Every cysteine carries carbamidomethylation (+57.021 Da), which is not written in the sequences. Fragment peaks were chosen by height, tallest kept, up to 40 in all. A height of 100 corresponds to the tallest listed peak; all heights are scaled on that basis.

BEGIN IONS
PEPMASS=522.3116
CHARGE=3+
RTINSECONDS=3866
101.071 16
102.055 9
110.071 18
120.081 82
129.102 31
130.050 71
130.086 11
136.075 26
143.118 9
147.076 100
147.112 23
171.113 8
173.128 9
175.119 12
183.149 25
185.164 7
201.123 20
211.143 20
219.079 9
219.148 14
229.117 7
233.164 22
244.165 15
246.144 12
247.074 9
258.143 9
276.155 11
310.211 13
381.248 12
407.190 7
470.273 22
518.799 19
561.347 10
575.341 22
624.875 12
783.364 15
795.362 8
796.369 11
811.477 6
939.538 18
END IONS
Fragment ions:
- Imm-Q, 101.071
- Imm-H, 110.071
- y1-17, 130.050
- Imm-Y, 136.075
- internal-VA-28, 143.118
- y1, 147.076
- internal-VA, 171.113
- internal-PL-28, 183.149
- internal-PL, 211.143
- y2-17, 229.117
- y2, 246.144
- internal-PLV, 310.211
- internal-PLVA, 381.248
- b8(2+), 470.273
- b9(2+), 518.799
- b10(2+), 575.341
- b11(2+), 624.875
- b7, 811.477
- b8, 939.538
Interpretation: KLHVGYLQPLVAVQ
Reliability: firm, 99%
Formula: C74H121N19O18; Calculated monoisotopic mass: 1563.9137 Da; Precursor mass error: -0.5 ppm; Explained intensity: 56%; Bonds covered: 7 of 13; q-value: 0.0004; Taxon: Homo sapiens; Observed mass: 1563.913 Da; Cleavage: one end was not made by the enzyme; Order taken from the database: K1-L7

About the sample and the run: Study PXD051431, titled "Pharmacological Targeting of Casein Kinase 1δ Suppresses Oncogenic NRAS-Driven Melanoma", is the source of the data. The sample analysed here came from Homo sapiens. The sample: material: cells; treatment: bait: FLAG-S-USP46; extract: tandem affinity purification (anti-FLAG then S-protein). The protease used was trypsin. The instrument in this experiment was Q Exactive; ions were fragmented by HCD.